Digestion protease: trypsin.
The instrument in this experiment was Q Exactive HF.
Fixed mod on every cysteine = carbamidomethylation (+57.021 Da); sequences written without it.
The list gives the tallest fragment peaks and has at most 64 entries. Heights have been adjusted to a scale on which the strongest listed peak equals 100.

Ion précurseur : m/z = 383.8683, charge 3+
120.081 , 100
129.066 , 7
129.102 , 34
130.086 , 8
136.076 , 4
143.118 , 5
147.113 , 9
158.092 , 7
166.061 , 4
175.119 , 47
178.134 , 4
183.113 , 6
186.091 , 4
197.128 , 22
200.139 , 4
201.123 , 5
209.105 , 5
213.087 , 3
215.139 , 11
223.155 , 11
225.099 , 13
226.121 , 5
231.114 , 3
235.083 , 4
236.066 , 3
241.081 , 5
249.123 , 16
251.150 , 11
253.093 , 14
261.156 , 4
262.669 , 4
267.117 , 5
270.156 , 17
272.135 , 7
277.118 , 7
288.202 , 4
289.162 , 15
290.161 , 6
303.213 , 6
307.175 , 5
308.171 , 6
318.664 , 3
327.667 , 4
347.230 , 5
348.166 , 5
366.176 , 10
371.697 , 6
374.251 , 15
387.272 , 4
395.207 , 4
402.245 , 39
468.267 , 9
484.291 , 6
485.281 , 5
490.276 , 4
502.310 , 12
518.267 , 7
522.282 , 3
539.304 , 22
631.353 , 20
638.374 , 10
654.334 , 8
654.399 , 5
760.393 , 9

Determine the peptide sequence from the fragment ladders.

With a charge of 3+, the precursor at m/z 383.8683 amounts to 1148.583 Da as a neutral molecule.

Beginning at water plus a proton (19.018), read the y ions from the C-terminus:
y1 175.119: +156.101 = R
y2 303.213: +128.094 = K
y3 374.251: +71.038 = A
y4 502.310: +128.059 = Q
y5 631.353: +129.043 = E
y6 760.393: +129.040 = E
From the last y ion up to MH+: 389.20 = an unresolved gap

From these steps alone: [gap 389.20]EEQAKR.

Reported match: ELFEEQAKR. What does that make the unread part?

Gap 389.20 -> ELF (389.195)
Calculated mass 1148.583 Da; observed 1148.583 Da.

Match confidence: 99%
Fragment ions: {"y1": 175.119, "y2": 303.213, "y3": 374.251, "y4": 502.310, "y5": 631.353, "y6": 760.393, "y1-NH3": 158.092, "y4-NH3": 485.281, "y5-H2O++": 307.175, "y6-H2O++": 371.697, "a2": 215.139, "Imm-F": 120.081}